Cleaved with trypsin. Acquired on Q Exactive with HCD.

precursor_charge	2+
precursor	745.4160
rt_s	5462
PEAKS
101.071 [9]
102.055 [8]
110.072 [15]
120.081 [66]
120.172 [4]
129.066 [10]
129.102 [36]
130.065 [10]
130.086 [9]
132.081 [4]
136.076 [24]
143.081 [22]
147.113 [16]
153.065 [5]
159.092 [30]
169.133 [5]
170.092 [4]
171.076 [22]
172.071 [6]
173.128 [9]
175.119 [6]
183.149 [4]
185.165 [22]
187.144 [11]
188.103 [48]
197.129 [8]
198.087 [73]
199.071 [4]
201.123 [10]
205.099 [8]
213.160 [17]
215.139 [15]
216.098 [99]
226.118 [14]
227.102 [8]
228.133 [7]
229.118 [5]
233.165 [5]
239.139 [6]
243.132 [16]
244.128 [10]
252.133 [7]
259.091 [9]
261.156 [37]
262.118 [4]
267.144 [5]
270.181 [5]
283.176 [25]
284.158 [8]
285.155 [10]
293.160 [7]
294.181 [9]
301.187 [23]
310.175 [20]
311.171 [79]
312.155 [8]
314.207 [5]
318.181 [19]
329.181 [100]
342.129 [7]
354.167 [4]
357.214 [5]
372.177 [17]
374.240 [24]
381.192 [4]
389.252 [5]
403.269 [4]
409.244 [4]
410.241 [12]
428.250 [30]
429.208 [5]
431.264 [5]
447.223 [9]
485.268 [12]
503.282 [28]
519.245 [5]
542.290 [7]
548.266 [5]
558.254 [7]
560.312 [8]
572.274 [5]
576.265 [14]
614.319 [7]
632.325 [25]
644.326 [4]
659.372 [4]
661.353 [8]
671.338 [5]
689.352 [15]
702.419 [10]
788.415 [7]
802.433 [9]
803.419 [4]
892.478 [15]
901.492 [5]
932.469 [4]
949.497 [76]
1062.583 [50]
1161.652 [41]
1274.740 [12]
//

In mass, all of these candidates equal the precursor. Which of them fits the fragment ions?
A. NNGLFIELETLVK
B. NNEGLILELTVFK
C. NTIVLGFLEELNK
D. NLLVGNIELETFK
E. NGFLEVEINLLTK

C, NTIVLGFLEELNK. The number of matched b and y ions is 2 for A, 2 for B, 13 for C, 3 for D and 2 for E.

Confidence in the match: 99%
Explained peaks: 102.055 = imm. E; 120.081 = imm. F; 129.102 = y1-H2O; 130.086 = y1-NH3; 147.113 = y1; 185.165 = internal IV-CO; 187.144 = internal TI-CO; 188.103 = a2; 197.129 = internal TI-H2O; 198.087 = b2-H2O; 199.071 = b2-NH3; 205.099 = internal GF; 213.160 = internal IV; 215.139 = internal TI; 216.098 = b2; 228.133 = internal LN; 243.132 = internal LE; 244.128 = y2-NH3; 259.091 = internal EE; 261.156 = y2; 270.181 = internal VLG; 301.187 = a3; 311.171 = b3-H2O; 312.155 = b3-NH3; 314.207 = internal TIV; 318.181 = internal LGF; 329.181 = b3; 354.167 = internal LEE-H2O; 357.214 = y3-NH3; 372.177 = internal LEE; 374.240 = y3; 410.241 = b4-H2O; 428.250 = b4; 431.264 = internal LGFL; 447.223 = internal GFLE; 485.268 = y4-H2O; 503.282 = y4; 519.245 = internal FLEE; 614.319 = y5-H2O; 632.325 = y5; 892.478 = y7; 932.469 = y8-NH3; 949.497 = y8; 1062.583 = y9; 1161.652 = y10; 1274.740 = y11